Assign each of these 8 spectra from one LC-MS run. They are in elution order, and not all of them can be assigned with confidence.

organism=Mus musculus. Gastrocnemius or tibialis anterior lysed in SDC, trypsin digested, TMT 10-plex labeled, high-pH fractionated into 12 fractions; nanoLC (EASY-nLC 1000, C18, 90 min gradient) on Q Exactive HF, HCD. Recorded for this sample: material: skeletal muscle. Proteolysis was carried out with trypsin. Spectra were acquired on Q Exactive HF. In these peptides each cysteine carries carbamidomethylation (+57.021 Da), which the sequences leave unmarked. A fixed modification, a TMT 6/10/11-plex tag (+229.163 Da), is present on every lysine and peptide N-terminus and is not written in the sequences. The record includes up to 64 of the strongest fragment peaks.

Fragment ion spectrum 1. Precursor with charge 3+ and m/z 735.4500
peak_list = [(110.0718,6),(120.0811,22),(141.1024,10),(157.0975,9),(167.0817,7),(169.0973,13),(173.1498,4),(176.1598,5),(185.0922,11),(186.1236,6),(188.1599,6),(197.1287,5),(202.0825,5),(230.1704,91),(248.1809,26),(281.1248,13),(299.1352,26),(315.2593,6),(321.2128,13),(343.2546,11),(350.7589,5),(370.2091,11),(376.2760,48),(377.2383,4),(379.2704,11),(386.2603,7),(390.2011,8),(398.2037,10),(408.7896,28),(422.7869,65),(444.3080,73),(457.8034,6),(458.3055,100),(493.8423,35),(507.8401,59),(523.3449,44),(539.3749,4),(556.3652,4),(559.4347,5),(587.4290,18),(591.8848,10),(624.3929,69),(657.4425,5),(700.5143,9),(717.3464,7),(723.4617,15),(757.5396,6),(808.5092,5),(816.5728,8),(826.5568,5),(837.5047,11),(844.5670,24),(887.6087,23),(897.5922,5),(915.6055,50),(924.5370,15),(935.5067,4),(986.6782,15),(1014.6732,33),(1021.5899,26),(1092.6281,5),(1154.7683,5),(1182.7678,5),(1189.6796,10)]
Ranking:
- KLGSAVPAPSNVTFK picked at isotope +1	probable
PTMs: only the fixed ones
Calculated monoisotopic mass: 2202.3345 Da
Matched intensity: 77%
Taxon: Mus musculus
Peak annotations: 376.2760 is y1+, 523.3449 is y2+, 624.3929 is y3+, 723.4617 is y4+, 837.5047 is y5+, 924.5370 is y6+, 1021.5899 is y7+, 1092.6281 is y8+, 1189.6796 is y9+, 587.4290 is b1+, 700.5143 is b2+, 350.7589 is b2++, 757.5396 is b3+, 379.2704 is b3++, 844.5670 is b4+, 422.7869 is b4++, 915.6055 is b5+, 458.3055 is b5++, 1014.6732 is b6+, 507.8401 is b6++, 556.3652 is b7++, 1182.7678 is b8+, 591.8848 is b8++, 826.5568 is b4-H2O+, 897.5922 is b5-H2O+, 559.4347 is a1+, 816.5728 is a4+, 887.6087 is a5+, 986.6782 is a6+, 1154.7683 is a8+, 141.1024 is internal PA-CO, 157.0975 is internal PS-CO, 167.0817 is internal PS-H2O, 169.0973 is internal PA, 185.0922 is internal PS, 197.1287 is internal VP, 202.0825 is internal SN, 281.1248 is internal PSN-H2O, 299.1352 is internal PSN, 398.2037 is internal PSNV, 120.0811 is immonium F, 230.1704 is cleaved tag

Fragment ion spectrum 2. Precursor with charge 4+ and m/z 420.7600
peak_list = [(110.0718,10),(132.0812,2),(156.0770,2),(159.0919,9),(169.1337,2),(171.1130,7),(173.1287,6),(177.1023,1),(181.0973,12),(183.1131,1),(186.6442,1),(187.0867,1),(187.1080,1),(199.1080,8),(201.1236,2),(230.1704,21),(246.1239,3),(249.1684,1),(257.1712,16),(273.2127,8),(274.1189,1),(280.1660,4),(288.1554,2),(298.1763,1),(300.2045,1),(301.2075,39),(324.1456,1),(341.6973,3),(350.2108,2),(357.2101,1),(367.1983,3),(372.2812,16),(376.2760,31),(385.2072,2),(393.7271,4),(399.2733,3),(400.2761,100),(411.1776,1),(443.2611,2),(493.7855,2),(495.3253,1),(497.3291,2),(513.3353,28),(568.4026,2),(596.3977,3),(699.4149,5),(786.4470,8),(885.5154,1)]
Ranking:
- AVPVPTVSWHK picked at isotope +1	confident
PTMs: only the fixed ones
Calculated monoisotopic mass: 1677.9972 Da
Matched intensity: 95%
Taxon: Mus musculus
Peak annotations: 376.2760 is y1+, 513.3353 is y2+, 257.1712 is y2++, 699.4149 is y3+, 350.2108 is y3++, 786.4470 is y4+, 393.7271 is y4++, 885.5154 is y5+, 443.2611 is y5++, 493.7855 is y6++, 301.2075 is b1+, 400.2761 is b2+, 497.3291 is b3+, 596.3977 is b4+, 495.3253 is y2-H2O+, 341.6973 is y3-NH3++, 273.2127 is a1+, 372.2812 is a2+, 568.4026 is a4+, 171.1130 is internal PT-CO, 173.1287 is internal TV-CO, 181.0973 is internal PT-H2O, 183.1131 is internal TV-H2O, 187.1080 is internal VS, 199.1080 is internal PT, 201.1236 is internal TV, 246.1239 is internal SW-CO, 274.1189 is internal SW, 280.1660 is internal VPT-H2O, 288.1554 is internal TVS, 298.1763 is internal VPT, 324.1456 is internal WH, 385.2072 is internal PTVS, 411.1776 is internal SWH, 110.0718 is immonium H, 159.0919 is immonium W, 230.1704 is cleaved tag

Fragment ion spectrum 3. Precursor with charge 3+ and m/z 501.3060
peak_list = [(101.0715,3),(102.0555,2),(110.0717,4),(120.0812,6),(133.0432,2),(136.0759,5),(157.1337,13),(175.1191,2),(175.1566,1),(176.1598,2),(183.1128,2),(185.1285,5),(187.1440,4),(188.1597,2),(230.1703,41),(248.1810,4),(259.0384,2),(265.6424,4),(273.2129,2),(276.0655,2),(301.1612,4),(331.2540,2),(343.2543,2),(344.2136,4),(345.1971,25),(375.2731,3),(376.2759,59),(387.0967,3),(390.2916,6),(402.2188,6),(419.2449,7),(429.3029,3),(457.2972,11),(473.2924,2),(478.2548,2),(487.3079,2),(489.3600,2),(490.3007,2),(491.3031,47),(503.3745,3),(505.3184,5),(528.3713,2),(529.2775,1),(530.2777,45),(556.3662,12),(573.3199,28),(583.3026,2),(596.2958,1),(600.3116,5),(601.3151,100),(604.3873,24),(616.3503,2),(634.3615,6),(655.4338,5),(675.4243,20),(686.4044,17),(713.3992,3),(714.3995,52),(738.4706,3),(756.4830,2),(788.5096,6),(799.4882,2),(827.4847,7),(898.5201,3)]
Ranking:
- N(+0.98)GQALLALDK	confident
PTMs: deamidation on N1
Calculated monoisotopic mass: 1500.8917 Da
Error: +2.9 ppm
Matched intensity: 77%
Peak annotations: 376.2759 is y1+, 491.3031 is y2+, 604.3873 is y3+, 675.4243 is y4+, 788.5096 is y5+, 345.1971 is b1+, 402.2188 is b2+, 530.2777 is b3+, 601.3151 is b4+, 714.3995 is b5+, 827.4847 is b6+, 898.5201 is b7+, 473.2924 is y2-H2O+, 583.3026 is b4-H2O+, 573.3199 is a4+, 686.4044 is a5+, 799.4882 is a6+, 157.1337 is internal AL-CO, 185.1285 is internal AL, 101.0715 is immonium Q, 230.1703 is cleaved tag

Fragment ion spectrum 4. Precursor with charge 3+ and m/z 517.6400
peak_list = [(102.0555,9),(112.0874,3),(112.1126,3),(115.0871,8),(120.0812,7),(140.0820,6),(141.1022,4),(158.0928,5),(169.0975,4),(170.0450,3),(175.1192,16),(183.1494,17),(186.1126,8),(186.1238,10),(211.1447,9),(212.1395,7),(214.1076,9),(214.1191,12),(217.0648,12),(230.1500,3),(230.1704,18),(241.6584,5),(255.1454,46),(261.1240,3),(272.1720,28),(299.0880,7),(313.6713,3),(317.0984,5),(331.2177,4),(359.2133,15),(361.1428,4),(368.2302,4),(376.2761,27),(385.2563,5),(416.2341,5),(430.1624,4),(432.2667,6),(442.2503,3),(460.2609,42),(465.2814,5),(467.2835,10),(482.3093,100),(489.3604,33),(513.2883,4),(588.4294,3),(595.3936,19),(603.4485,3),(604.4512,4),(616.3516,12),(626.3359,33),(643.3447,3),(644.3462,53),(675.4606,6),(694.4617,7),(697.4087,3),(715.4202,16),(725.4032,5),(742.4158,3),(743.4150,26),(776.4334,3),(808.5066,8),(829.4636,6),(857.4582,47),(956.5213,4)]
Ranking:
- ETPSVNVIPLPR	probable
PTMs: only the fixed ones
Calculated monoisotopic mass: 1549.9031 Da
Error: -3.2 ppm
Matched intensity: 74%
Taxon: Mus musculus
Peak annotations: 175.1192 is y1+, 272.1720 is y2+, 385.2563 is y3+, 482.3093 is y4+, 241.6584 is y4++, 595.3936 is y5+, 694.4617 is y6+, 808.5066 is y7+, 359.2133 is b1+, 460.2609 is b2+, 644.3462 is b4+, 743.4150 is b5+, 857.4582 is b6+, 956.5213 is b7+, 158.0928 is y1-NH3+, 255.1454 is y2-NH3+, 368.2302 is y3-NH3+, 465.2814 is y4-NH3+, 442.2503 is b2-H2O+, 626.3359 is b4-H2O+, 725.4032 is b5-H2O+, 331.2177 is a1+, 432.2667 is a2+, 616.3516 is a4+, 715.4202 is a5+, 829.4636 is a6+, 183.1494 is internal IP-CO, 186.1238 is internal VN-CO, 211.1447 is internal IP, 214.1191 is internal VN, 102.0555 is immonium E, 112.0874 is immonium R-NH3, 230.1704 is cleaved tag

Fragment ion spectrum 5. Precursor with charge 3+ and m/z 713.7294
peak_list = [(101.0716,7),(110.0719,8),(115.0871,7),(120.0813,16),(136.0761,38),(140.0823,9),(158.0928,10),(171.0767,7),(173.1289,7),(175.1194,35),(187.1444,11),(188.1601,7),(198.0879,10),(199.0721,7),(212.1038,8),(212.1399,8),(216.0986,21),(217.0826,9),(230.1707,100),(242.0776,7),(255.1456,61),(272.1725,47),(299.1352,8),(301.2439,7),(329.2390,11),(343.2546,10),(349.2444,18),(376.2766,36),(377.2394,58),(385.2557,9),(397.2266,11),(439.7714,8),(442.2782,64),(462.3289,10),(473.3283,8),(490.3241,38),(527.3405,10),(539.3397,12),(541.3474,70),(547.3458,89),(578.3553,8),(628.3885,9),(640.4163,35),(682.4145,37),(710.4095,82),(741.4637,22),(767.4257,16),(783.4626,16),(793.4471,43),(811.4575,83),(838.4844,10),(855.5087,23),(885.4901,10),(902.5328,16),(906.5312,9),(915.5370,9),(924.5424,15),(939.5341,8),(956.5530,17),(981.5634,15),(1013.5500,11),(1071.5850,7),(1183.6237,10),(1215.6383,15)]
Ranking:
- FIGYTLGSDTNTVVGLPR	confident
PTMs: only the fixed ones
Calculated monoisotopic mass: 2138.1575 Da
Error: +4.2 ppm
Matched intensity: 80%
Taxon: Mus musculus
Peak annotations: 175.1194 is y1+, 272.1725 is y2+, 385.2557 is y3+, 442.2782 is y4+, 541.3474 is y5+, 640.4163 is y6+, 741.4637 is y7+, 855.5087 is y8+, 956.5530 is y9+, 1071.5850 is y10+, 1215.6383 is y12+, 377.2394 is b1+, 490.3241 is b2+, 547.3458 is b3+, 710.4095 is b4+, 811.4575 is b5+, 924.5424 is b6+, 981.5634 is b7+, 1183.6237 is b9+, 158.0928 is y1-NH3+, 255.1456 is y2-NH3+, 838.4844 is y8-NH3+, 939.5341 is y9-NH3+, 793.4471 is b5-H2O+, 906.5312 is b6-H2O+, 349.2444 is a1+, 462.3289 is a2+, 682.4145 is a4+, 783.4626 is a5+, 198.0879 is internal TN-H2O, 199.0721 is internal DT-H2O, 216.0986 is internal TN, 217.0826 is internal DT, 120.0813 is immonium F, 136.0761 is immonium Y, 230.1707 is cleaved tag

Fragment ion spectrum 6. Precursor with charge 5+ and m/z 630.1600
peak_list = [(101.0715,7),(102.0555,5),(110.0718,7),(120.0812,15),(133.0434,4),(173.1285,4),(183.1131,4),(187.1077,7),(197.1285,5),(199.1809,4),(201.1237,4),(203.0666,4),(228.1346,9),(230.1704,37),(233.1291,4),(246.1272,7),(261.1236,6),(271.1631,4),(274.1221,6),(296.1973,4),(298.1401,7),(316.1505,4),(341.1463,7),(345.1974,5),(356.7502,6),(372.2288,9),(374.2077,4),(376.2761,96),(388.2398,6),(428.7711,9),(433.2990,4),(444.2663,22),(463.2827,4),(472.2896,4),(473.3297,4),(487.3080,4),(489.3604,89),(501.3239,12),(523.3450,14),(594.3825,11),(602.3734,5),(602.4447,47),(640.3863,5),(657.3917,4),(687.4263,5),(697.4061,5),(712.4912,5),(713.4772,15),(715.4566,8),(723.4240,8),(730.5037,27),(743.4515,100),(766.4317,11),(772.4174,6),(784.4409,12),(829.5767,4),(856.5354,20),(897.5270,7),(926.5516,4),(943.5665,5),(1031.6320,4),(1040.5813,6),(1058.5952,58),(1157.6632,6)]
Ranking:
- DVPVGSIICITVEKPQ(+0.98)DIEAFK	possible
- DVPVGSIICITVEKPQDIEAFK picked at isotope +1	unlikely
The extra dalton could be deamidation or an isotope peak.
Taxon: Mus musculus
Peak annotations, assuming the first: 376.2761 is y1+, 523.3450 is y2+, 594.3825 is y3+, 723.4240 is y4+, 345.1974 is b1+, 444.2663 is b2+, 640.3863 is b4+, 697.4061 is b5+, 784.4409 is b6+, 897.5270 is b7+, 766.4317 is b6-H2O+, 296.1973 is internal VPV, 687.4263 is internal TVEK, 102.0555 is immonium E, 120.0812 is immonium F, 133.0434 is immonium C(cam), 230.1704 is cleaved tag

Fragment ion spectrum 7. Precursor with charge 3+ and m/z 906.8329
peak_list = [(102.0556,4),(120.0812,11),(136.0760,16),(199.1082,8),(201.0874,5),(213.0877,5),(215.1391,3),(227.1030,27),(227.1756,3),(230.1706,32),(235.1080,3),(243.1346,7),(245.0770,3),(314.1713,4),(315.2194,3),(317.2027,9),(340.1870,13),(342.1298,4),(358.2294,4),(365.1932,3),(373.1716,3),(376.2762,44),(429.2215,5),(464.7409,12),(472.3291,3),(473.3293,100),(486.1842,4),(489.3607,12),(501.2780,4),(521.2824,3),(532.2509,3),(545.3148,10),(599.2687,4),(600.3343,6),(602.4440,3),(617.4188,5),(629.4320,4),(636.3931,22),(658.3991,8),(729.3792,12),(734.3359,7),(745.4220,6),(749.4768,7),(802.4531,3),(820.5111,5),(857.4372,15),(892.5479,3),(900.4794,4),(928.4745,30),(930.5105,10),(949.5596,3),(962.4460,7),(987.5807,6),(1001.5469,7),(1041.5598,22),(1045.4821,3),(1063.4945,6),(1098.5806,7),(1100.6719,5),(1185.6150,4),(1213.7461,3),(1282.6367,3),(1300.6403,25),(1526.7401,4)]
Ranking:
- QTCDLDTLESLLLTAADRPK	confident
PTMs: only the fixed ones
Calculated monoisotopic mass: 2717.4675 Da
Error: +3.4 ppm
Matched intensity: 36%
Taxon: Mus musculus
Peak annotations: 376.2762 is y1+, 473.3293 is y2+, 629.4320 is y3+, 315.2194 is y3++, 987.5807 is y7+, 1100.6719 is y8+, 1213.7461 is y9+, 358.2294 is b1+, 734.3359 is b4+, 962.4460 is b6+, 1063.4945 is b7+, 1045.4821 is b7-H2O+, 102.0556 is immonium E, 230.1706 is cleaved tag

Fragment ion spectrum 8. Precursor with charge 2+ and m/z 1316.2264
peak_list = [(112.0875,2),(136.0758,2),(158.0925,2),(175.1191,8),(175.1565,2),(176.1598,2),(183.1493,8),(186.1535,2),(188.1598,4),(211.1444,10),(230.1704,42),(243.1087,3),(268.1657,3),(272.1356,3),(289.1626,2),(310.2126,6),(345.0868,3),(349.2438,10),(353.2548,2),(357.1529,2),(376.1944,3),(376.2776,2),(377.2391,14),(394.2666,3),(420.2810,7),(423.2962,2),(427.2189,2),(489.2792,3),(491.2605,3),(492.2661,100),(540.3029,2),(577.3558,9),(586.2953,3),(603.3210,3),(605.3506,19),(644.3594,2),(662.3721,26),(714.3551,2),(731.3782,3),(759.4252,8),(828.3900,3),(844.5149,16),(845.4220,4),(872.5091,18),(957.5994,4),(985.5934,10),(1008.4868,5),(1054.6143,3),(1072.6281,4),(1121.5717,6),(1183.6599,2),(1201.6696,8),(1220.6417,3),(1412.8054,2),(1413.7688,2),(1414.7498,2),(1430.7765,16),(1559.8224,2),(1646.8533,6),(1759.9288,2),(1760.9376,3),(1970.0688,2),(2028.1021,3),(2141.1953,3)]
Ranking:
- FDLGPLLSEPLVLYNQNLSNR	confident
PTMs: only the fixed ones
Calculated monoisotopic mass: 2630.4271 Da
Error: +4.2 ppm
Matched intensity: 91%
Taxon: Mus musculus
Peak annotations: 175.1191 is y1+, 289.1626 is y2+, 376.1944 is y3+, 489.2792 is y4+, 603.3210 is y5+, 731.3782 is y6+, 845.4220 is y7+, 1008.4868 is y8+, 1121.5717 is y9+, 1220.6417 is y10+, 1430.7765 is y12+, 1559.8224 is y13+, 1646.8533 is y14+, 1759.9288 is y15+, 1970.0688 is y17+, 377.2391 is b1+, 492.2661 is b2+, 605.3506 is b3+, 662.3721 is b4+, 759.4252 is b5+, 872.5091 is b6+, 985.5934 is b7+, 1072.6281 is b8+, 1201.6696 is b9+, 158.0925 is y1-NH3+, 272.1356 is y2-NH3+, 586.2953 is y5-NH3+, 714.3551 is y6-NH3+, 828.3900 is y7-NH3+, 644.3594 is b4-H2O+, 1054.6143 is b8-H2O+, 1183.6599 is b9-H2O+, 349.2438 is a1+, 577.3558 is a3+, 844.5149 is a6+, 957.5994 is a7+, 183.1493 is internal PL-CO, 211.1444 is internal PL, 243.1087 is internal NQ, 268.1657 is internal LGP, 310.2126 is internal PLV, 357.1529 is internal NQN, 423.2962 is internal PLVL, 427.2189 is internal LSEP, 540.3029 is internal PLLSE, 112.0875 is immonium R-NH3, 136.0758 is immonium Y, 230.1704 is cleaved tag, 1760.9376 is y15+ isotope